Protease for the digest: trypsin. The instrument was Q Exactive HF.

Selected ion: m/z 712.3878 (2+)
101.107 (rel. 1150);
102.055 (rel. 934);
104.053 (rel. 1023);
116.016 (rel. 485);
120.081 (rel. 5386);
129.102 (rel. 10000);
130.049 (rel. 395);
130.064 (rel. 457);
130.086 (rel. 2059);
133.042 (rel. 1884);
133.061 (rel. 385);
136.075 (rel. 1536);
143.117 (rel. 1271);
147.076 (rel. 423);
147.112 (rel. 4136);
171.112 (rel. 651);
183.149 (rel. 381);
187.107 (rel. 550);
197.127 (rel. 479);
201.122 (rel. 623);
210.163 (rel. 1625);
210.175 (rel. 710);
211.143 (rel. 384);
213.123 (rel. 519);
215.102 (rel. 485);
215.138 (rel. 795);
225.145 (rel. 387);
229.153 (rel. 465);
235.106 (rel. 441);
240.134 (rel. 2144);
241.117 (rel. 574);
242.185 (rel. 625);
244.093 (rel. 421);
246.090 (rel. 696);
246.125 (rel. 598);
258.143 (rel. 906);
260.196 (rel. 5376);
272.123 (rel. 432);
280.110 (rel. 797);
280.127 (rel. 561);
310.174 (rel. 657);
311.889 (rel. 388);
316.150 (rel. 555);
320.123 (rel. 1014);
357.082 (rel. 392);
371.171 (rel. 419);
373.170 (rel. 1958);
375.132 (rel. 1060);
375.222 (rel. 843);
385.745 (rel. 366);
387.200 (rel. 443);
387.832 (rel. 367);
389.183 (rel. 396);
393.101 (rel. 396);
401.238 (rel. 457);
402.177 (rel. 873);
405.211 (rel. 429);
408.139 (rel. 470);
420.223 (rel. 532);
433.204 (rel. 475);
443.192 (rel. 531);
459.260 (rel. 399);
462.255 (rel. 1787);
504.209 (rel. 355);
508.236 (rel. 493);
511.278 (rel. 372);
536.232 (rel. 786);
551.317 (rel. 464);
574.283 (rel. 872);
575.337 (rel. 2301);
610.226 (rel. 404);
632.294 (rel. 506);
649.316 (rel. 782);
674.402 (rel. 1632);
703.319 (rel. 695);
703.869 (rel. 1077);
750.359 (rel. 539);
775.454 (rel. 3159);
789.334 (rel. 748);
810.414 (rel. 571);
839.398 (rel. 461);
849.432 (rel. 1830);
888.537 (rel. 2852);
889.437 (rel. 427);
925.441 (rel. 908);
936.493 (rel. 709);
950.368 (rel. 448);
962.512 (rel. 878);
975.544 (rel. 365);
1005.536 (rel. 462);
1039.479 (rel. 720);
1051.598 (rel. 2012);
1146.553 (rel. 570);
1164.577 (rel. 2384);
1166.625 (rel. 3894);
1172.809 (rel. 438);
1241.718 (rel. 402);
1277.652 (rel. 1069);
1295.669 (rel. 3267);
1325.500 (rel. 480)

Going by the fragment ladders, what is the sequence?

Precursor m/z 712.3878 at 2+ works out to 1422.761 Da neutral mass.

The y-ion series, read from the C-terminus, with a start of 19.018 (water plus a proton):
y1 147.112: +128.094 = K
y2 260.196: +113.084 = L/I
y3 375.222: +115.026 = D
y4 462.255: +87.033 = S
y5 575.337: +113.082 = L/I
y6 674.402: +99.065 = V
y7 775.454: +101.052 = T
y8 888.537: +113.083 = L/I
y9 1051.598: +163.061 = Y
y10 1166.625: +115.027 = D
y11 1295.669: +129.044 = E
From the final y ion to the whole peptide (MH+): 128.10 = K

With a proton (1.007) as the starting point, the b ladder from the N-terminus reads:
b2 258.143: +257.136 = perhaps A + W, or E + K, or R + T (order unknown)
b3 373.170: +115.027 = D
b4 536.232: +163.062 = Y
b5 649.316: +113.084 = L/I
b6 750.359: +101.043 = T
b7 849.432: +99.073 = V
b8 962.512: +113.080 = L/I
b10 1164.577: +202.065 = perhaps A + M, or D + S (order unknown)
b11 1277.652: +113.075 = L/I
Last b ion to whole peptide (MH+, less water): 128.11 = K

KEDYLTVLSDLK matches; calculated mass 1422.761 Da. These steps cannot tell L from I.

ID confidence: near certain, 99%
Fragment ions:
mz,ion
129.102,y1-H2O
260.196,y2
147.112,y1
1166.625,y10
1295.669,y11
775.454,y7
888.537,y8
1164.577,b10
575.337,y5
240.134,b2-H2O
130.086,y1-NH3
1051.598,y9
373.170,b3
849.432,b7
462.255,y4
674.402,y6
136.075,imm Y
101.107,a1
703.869,parent-NH3++
1277.652,b11
102.055,imm E
258.143,b2
962.512,b8
574.283,b10-NH3++
375.222,y3
215.138,internal LT
536.232,b4
649.316,b5
242.185,y2-H2O
201.122,internal TV
241.117,b2-NH3
1146.553,b10-H2O
316.150,internal LSD
750.359,b6
632.294,b5-NH3
508.236,a4
197.127,internal LT-H2O
408.139,internal EDY
401.238,internal TVLS